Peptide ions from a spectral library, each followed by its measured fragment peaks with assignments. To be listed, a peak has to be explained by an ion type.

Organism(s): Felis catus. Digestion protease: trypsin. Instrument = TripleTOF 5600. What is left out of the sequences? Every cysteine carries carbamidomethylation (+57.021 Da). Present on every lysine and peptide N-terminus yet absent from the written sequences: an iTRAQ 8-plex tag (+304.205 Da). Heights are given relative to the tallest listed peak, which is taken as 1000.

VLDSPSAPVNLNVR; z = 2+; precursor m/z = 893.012
[175.118]=88 (y1)
[311.171]=70 (internal-PVN)
[371.203]=37 (y3-NH3)
[376.283]=120 (a1)
[404.279]=766 (b1)
[489.367]=45 (a2)
[501.311]=45 (y4)
[517.360]=260 (b2)
[615.366]=57 (y5)
[632.391]=674 (b3)
[719.411]=132 (b4)
[811.490]=213 (y7)
[882.526]=73 (y8)
[883.992]=49 (precursor-H2O++)
[884.503]=70 (precursor-NH3++)
[903.520]=53 (b6)
[969.565]=47 (y9)
[974.552]=96 (b7)
[1066.598]=516 (y10)
[1136.600]=43 (y11-NH3)
[1153.628]=1000 (y11)
[1268.652]=294 (y12)
[1381.725]=471 (y13)
Conf.: firm

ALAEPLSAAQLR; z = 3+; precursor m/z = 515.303
[158.093]=238 (y1-NH3)
[175.119]=520 (y1)
[305.211]=124 (cleaved tag)
[376.245]=1000 (b1)
[461.336]=142 (a2)
[487.297]=167 (y4)
[489.332]=588 (b2)
[558.328]=165 (y5)
[560.366]=449 (b3)
[645.367]=680 (y6)
[689.409]=431 (b4)
[758.451]=272 (y7)
[855.502]=350 (y8)
Conf.: firm

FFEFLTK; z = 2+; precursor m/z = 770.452
[424.294]=39 (a1)
[451.323]=70 (y1)
[452.287]=151 (b1)
[552.373]=34 (y2)
[571.352]=33 (a2)
[599.347]=72 (b2)
[665.455]=48 (y3)
[700.399]=37 (a3)
[728.387]=143 (b3)
[812.529]=41 (y4)
[875.468]=101 (b4)
[941.560]=41 (y5)
[988.538]=56 (b5)
[1088.633]=92 (y6)
[1089.575]=29 (b6)
[1539.903]=1000 (precursor)
Conf.: firm

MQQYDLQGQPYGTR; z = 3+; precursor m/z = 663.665
[101.071]=145 (Q immonium)
[136.074]=458 (Y immonium)
[158.092]=238 (y1-NH3)
[175.119]=603 (y1)
[305.211]=476 (cleaved tag)
[408.258]=217 (a1)
[436.251]=772 (b1)
[496.247]=288 (y4)
[546.295]=135 (b2-H2O)
[564.309]=469 (b2)
[576.283]=321 (y5-NH3)
[593.305]=1000 (y5)
[692.365]=342 (b3)
[761.353]=124 (y7-NH3)
[970.450]=280 (b5)
[1019.519]=217 (y9)
Conf.: firm

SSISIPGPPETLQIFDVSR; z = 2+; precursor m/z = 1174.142
[175.118]=125 (y1)
[305.211]=108 (cleaved tag)
[361.219]=323 (y3)
[392.244]=202 (b1)
[461.262]=120 (b2-H2O)
[476.241]=70 (y4)
[479.277]=240 (b2)
[564.372]=108 (a3)
[661.382]=359 (b4-H2O)
[679.395]=536 (b4)
[736.397]=75 (y6)
[764.481]=176 (a5)
[774.469]=521 (b5-H2O)
[792.476]=1000 (b5)
[1401.720]=170 (y12)
[1458.759]=128 (y13)
Conf.: firm